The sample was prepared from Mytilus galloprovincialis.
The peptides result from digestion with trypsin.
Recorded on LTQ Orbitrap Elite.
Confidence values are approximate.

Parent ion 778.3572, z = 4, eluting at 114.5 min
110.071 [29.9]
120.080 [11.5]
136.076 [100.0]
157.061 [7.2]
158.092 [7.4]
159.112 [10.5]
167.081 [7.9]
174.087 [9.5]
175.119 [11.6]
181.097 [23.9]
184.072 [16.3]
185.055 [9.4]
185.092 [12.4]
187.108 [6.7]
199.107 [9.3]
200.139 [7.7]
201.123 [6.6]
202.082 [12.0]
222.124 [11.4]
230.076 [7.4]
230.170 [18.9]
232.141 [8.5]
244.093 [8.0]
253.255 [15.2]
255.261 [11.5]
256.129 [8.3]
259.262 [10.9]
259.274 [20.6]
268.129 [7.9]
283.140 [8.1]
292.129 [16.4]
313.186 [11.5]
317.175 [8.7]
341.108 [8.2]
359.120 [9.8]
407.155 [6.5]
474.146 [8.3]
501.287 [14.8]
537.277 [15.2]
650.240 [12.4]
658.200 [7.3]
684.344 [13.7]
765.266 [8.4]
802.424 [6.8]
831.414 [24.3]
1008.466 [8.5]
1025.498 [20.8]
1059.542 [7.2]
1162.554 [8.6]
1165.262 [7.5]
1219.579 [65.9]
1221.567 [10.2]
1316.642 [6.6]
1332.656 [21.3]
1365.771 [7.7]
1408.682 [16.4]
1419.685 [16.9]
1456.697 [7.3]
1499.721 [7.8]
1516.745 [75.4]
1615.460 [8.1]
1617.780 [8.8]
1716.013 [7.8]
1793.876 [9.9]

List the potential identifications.
YQDNEDSNNINSVTPSIGHHFFGTFNR, 0.98

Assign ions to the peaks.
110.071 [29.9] imm. H
120.080 [11.5] imm. F
136.076 [100.0] imm. Y
157.061 [7.2] n/a
158.092 [7.4] y1-NH3+
159.112 [10.5] internal SV-CO
167.081 [7.9] internal PS-H2O
174.087 [9.5] internal SN-CO
175.119 [11.6] y1+
181.097 [23.9] internal TP-H2O
184.072 [16.3] internal SN-H2O
185.055 [9.4] n/a
185.092 [12.4] internal PS
187.108 [6.7] internal SV
199.107 [9.3] internal TP
200.139 [7.7] n/a
201.123 [6.6] internal VT
202.082 [12.0] internal SN
222.124 [11.4] n/a
230.076 [7.4] internal DN
230.170 [18.9] n/a
232.141 [8.5] n/a
244.093 [8.0] internal QD
253.255 [15.2] n/a
255.261 [11.5] n/a
256.129 [8.3] n/a
259.262 [10.9] n/a
259.274 [20.6] n/a
268.129 [7.9] n/a
283.140 [8.1] n/a
292.129 [16.4] b2+
313.186 [11.5] n/a
317.175 [8.7] n/a
341.108 [8.2] internal DNE-H2O
359.120 [9.8] internal DNE
407.155 [6.5] b3+
474.146 [8.3] internal DNED
501.287 [14.8] n/a
537.277 [15.2] y4+
650.240 [12.4] b5+
658.200 [7.3] n/a
684.344 [13.7] n/a
765.266 [8.4] b6+
802.424 [6.8] n/a
831.414 [24.3] n/a
1008.466 [8.5] y8-NH3+
1025.498 [20.8] y8+
1059.542 [7.2] n/a
1162.554 [8.6] y9+
1165.262 [7.5] n/a
1219.579 [65.9] y10+
1221.567 [10.2] n/a
1316.642 [6.6] n/a
1332.656 [21.3] y11+
1365.771 [7.7] n/a
1408.682 [16.4] n/a
1419.685 [16.9] y12+
1456.697 [7.3] n/a
1499.721 [7.8] y13-NH3+
1516.745 [75.4] y13+
1615.460 [8.1] n/a
1617.780 [8.8] y14+
1716.013 [7.8] n/a
1793.876 [9.9] n/a

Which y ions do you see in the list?
y1, y4, y8, y9, y10, y11, y12, y13 and y14.

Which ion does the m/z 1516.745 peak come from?
What appears at m/z 1516.745 is y13+, namely the last 13 residues (PSIGHHFFGTFNR), charge 1+.

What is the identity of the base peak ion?
The peak at m/z 136.076 is assigned to imm. Y, which represents the immonium ion of tyrosine.

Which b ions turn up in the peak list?
b2, b3, b5 and b6.